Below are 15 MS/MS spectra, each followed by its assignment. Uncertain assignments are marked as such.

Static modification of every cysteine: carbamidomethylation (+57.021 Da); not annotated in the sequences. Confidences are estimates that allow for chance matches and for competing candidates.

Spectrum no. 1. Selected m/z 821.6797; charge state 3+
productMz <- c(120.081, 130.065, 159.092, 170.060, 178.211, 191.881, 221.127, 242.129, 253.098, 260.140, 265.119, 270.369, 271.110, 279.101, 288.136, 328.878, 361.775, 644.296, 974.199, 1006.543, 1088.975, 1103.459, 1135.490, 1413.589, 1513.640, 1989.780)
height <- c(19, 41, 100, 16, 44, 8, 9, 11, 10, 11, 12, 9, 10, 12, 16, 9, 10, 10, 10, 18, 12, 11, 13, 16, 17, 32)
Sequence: WTFENCIVTDRDGKESDMME (60%)
Neutral mass: 2462.017 Da
Ions assigned:
120.08 imm. F
159.09 imm. W
260.14 a2
279.10 y2
288.14 b2
1413.59 y12

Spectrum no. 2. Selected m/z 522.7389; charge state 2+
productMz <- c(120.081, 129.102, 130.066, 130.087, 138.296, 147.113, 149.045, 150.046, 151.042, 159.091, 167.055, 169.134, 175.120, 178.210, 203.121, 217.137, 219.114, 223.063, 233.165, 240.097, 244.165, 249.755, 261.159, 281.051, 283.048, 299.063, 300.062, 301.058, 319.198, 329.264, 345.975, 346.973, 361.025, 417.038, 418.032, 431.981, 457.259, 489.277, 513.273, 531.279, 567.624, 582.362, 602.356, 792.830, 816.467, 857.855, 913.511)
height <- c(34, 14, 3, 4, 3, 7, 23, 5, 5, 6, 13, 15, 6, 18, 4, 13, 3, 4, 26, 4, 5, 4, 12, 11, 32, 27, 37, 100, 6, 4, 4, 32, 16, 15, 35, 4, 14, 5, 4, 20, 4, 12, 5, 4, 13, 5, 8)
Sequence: no reliable match
Neutral mass: 1043.463 Da

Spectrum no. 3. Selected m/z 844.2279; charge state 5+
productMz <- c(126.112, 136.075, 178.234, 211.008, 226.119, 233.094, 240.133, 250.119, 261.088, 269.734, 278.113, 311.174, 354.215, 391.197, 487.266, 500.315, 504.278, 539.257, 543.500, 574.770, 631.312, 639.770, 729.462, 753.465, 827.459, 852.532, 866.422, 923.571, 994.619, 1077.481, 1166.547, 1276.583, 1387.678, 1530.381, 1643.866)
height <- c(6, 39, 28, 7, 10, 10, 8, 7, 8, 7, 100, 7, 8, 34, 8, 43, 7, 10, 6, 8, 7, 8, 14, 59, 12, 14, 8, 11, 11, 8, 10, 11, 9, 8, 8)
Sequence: YNIIPNTHTTDVQTAIAEENTQKDENNPAAAVGPVPQKK (60%)
Neutral mass: 4216.103 Da
Ions assigned:
136.08 imm. Y
226.12 internal-PQ
240.13 internal-PAA
250.12 a2
261.09 b2-NH3
278.11 b2
311.17 internal-PAAA
354.22 internal-PQK
391.20 b3
500.32 y4
504.28 b4
753.47 y7
852.53 y8
923.57 y9
994.62 y10

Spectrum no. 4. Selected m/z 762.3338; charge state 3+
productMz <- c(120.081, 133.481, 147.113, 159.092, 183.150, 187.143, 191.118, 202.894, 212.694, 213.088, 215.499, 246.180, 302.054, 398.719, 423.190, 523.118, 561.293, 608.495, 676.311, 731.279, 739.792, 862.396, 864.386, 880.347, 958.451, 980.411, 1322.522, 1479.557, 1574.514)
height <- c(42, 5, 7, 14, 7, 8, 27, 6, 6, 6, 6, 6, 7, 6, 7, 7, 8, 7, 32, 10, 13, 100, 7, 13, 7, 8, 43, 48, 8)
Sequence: none found
Neutral mass: 2283.980 Da

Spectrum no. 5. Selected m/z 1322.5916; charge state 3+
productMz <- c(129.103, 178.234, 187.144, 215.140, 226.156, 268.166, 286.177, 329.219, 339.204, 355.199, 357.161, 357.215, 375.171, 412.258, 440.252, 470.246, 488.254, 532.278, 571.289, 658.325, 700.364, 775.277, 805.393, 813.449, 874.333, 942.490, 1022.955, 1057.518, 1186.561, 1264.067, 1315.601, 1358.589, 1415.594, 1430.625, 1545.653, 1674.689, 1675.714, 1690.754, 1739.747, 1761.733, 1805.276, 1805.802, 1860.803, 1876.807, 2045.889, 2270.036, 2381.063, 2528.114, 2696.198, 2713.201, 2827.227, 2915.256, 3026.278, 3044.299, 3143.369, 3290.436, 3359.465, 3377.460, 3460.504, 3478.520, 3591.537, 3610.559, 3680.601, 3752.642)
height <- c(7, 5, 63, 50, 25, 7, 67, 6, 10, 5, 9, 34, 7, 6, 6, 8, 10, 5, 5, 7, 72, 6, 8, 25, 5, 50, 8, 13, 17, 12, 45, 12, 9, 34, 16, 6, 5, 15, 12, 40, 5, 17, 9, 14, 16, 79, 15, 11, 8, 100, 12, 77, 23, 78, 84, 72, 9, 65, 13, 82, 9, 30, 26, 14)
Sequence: TLAAMTSFVESDGEGAEPKPSVSEDDEEDELPARDEL (99%)
Elemental formula: C165H257N41O70S
Calculated mass: 3964.7532 Da
Error: -0.0 ppm
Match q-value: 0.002
Taxon: Trichoplusia ni
Neutral mass: 3964.753 Da
Ions assigned:
187.14 a2
215.14 b2
226.16 internal-PK
268.17 b3-H2O
286.18 b3
329.22 a4
339.20 b4-H2O
355.20 internal-EPK
357.22 b4
375.17 internal-AAMT
412.26 internal-KPSV
470.25 b5-H2O
488.25 b5
532.28 y4
571.29 b6-H2O
658.33 b7-H2O
700.36 y6
805.39 b8-H2O
813.45 y7
942.49 y8
1022.96 y18^2
1057.52 y9
1186.56 y10
1264.07 y23^2
1315.60 y11
1430.63 y12
1545.65 y13
1674.69 y14
1761.73 y15
1805.28 y33^2
1860.80 y16
2270.04 y20
2381.06 y21-H2O
2713.20 y25
2915.26 y27
3026.28 y28-H2O
3044.30 y28
3143.37 y29
3290.44 y30
3359.47 y31-H2O
3377.46 y31
3460.50 y32-H2O
3478.52 y32
3591.54 y33-H2O
3680.60 y34

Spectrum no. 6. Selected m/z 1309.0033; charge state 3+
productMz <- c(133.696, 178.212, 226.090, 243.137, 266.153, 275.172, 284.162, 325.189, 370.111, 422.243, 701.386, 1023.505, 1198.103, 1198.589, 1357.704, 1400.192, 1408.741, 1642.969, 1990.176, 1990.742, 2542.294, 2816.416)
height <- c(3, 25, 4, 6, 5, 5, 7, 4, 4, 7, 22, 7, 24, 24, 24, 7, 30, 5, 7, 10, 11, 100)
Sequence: IEPSVVNIQEPPQVPQVEEPTEKPISETEPITDQK (60%)
Neutral mass: 3923.988 Da
Ions assigned:
243.14 b2
266.15 internal-PSV-H2O
275.17 y2
284.16 internal-PSV
325.19 internal-PQV
422.24 internal-PPQV
701.39 y6
1198.10 y21^2
1357.70 y12
1400.19 y25-NH3^2
1408.74 y25^2
2816.42 y25

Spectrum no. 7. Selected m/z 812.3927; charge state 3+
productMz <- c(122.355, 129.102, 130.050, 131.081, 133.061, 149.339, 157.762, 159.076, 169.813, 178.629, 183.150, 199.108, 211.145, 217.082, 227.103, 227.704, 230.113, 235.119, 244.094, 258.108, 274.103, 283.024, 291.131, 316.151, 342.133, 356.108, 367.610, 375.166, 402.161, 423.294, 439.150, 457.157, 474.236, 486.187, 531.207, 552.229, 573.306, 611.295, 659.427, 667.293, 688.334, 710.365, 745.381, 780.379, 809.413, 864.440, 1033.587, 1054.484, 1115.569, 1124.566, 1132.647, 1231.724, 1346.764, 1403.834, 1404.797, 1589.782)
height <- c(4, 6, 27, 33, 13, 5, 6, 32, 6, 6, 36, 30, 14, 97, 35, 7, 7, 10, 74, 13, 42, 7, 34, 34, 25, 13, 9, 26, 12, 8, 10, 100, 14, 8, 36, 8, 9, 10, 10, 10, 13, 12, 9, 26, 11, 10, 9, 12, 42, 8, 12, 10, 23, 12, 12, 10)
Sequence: no confident match
Neutral mass: 2434.156 Da

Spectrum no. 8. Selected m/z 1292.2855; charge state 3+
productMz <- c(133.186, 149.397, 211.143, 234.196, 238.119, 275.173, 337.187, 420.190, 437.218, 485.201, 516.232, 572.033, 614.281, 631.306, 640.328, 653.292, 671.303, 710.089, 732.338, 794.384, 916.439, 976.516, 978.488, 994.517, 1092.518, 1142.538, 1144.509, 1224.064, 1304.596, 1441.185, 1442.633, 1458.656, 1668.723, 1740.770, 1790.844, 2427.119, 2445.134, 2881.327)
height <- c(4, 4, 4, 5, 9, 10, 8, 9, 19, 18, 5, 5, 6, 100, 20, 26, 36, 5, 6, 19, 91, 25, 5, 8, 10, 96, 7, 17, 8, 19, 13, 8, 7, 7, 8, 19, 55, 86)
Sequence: SNDPASVPLLPPGANPPYPSNPYASASAPEPSTPGSDQK (90%)
Elemental formula: C170H256N44O60
Calculated mass: 3873.8333 Da
Error: +0.3 ppm
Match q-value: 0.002
Taxon: Trichoplusia ni
Neutral mass: 3873.835 Da
Ions assigned:
211.14 internal-PL
275.17 y2
437.22 internal-PPGAN
485.20 b5
614.28 y6-NH3
631.31 y6
653.29 b7-H2O
671.30 b7
916.44 y9
976.52 b10-H2O
994.52 b10
1142.54 y11
1441.19 y29^2
1458.66 y15
2427.12 y24-H2O
2445.13 y24
2881.33 y29

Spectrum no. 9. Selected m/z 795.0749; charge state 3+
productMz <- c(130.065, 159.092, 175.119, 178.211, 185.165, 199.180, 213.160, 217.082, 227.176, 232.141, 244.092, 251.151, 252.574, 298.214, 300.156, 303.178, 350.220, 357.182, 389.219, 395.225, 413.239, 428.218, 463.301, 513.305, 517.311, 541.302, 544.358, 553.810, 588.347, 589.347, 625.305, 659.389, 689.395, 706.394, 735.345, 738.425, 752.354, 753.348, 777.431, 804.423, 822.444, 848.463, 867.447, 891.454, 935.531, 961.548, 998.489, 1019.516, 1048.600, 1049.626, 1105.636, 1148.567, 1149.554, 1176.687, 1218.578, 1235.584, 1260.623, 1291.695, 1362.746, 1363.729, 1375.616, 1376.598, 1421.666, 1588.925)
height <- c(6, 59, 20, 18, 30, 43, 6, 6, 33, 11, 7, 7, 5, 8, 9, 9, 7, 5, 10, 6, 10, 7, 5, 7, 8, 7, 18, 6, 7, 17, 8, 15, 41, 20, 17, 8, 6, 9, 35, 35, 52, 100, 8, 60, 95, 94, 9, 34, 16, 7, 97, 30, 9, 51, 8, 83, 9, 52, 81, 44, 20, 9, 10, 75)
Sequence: unassigned
Neutral mass: 2382.203 Da

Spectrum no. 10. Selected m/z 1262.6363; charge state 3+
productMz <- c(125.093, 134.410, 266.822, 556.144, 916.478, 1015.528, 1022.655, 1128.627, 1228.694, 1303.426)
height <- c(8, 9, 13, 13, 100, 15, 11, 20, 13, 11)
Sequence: QNVVKPETTSSEVVNDAPSTSSETAVLVPDIDTLSR (60%)
Neutral mass: 3784.887 Da
Ions assigned:
916.48 y8
1015.53 y9
1128.63 y10

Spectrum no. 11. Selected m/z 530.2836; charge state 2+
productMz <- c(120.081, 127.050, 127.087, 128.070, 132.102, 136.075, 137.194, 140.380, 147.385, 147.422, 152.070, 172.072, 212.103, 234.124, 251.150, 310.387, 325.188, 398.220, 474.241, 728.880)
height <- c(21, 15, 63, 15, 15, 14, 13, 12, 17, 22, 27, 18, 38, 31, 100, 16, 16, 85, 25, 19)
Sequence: unassigned
Neutral mass: 1058.553 Da

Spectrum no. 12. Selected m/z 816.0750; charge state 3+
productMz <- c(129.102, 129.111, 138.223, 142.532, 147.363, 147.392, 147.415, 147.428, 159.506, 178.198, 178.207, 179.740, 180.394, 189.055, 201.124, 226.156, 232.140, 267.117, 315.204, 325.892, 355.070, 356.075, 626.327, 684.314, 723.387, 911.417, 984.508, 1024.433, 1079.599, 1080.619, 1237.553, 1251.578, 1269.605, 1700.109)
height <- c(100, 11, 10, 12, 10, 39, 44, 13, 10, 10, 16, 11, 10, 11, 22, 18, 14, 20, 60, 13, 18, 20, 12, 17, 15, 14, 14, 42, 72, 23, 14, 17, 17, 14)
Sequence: no confident match
Neutral mass: 2445.203 Da

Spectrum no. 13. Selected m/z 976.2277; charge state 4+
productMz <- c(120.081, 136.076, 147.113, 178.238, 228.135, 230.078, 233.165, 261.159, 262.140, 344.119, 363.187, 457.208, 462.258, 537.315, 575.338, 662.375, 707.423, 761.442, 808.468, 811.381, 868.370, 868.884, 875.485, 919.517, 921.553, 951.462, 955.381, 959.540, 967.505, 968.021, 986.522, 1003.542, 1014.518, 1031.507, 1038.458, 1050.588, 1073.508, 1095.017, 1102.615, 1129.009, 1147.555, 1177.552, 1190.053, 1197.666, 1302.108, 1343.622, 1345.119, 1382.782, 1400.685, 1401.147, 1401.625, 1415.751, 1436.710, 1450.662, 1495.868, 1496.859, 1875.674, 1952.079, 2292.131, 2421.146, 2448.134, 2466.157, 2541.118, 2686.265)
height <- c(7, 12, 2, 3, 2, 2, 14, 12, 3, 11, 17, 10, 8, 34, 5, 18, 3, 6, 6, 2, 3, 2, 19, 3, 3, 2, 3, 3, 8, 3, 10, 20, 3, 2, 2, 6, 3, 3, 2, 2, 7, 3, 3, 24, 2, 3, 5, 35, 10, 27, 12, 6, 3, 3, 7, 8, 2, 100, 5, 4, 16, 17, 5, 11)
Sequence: LFIGGIKDDHDDEQLREYFSSYGNVQNVSIVTDK (90%)
Elemental formula: C172H261N45O59
Calculated mass: 3900.8806 Da
Error: +0.3 ppm
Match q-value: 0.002
Neutral mass: 3900.882 Da
Ions assigned:
120.08 imm. F
136.08 imm. Y
147.11 y1
228.14 internal-IGG
233.17 a2
261.16 b2
262.14 y2
363.19 y3
462.26 y4
575.34 y5
662.38 y6
761.44 y7
875.49 y8
986.52 y9-NH3
1003.54 y9
1095.02 y19-NH3^2
1102.62 y10
1147.56 b30^3
1190.05 b20^2
1343.62 b23^2
2292.13 b19
2448.13 b21-H2O
2466.16 b21
2686.27 b23

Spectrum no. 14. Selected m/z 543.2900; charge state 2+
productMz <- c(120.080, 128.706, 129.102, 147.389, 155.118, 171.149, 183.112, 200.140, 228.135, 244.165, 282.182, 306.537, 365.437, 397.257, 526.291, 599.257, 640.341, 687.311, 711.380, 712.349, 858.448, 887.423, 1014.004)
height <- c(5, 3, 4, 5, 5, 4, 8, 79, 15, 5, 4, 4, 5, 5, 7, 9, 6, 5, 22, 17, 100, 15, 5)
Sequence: NIFANEHLK (95%)
Elemental formula: C49H76N14O14
Calculated mass: 1084.5665 Da
Error: -1.0 ppm
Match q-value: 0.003
Taxon: Trichoplusia ni
Neutral mass: 1084.565 Da
Ions assigned:
120.08 imm. F
129.10 y1-H2O
200.14 a2
228.14 b2
397.26 y3
640.34 y5
711.38 y6
858.45 y7

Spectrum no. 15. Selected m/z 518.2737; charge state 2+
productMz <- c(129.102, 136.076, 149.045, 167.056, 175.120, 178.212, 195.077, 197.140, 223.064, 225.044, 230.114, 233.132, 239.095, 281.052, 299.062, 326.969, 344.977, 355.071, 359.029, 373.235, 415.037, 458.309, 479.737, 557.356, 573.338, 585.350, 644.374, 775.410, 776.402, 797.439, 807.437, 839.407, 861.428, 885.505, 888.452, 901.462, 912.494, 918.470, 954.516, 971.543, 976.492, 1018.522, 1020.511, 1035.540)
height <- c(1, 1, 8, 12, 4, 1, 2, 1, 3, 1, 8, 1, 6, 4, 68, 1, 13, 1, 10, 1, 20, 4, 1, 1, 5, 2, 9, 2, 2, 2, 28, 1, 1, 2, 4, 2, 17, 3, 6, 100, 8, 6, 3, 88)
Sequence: no peptide assigned
Neutral mass: 1034.533 Da

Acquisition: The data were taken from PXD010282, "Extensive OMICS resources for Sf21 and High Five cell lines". The study covers Spodoptera frugiperda and Trichoplusia ni. The peptides come from proteins digested with trypsin. Where isotope peaks gave a fragment's charge, it was converted to its singly charged m/z.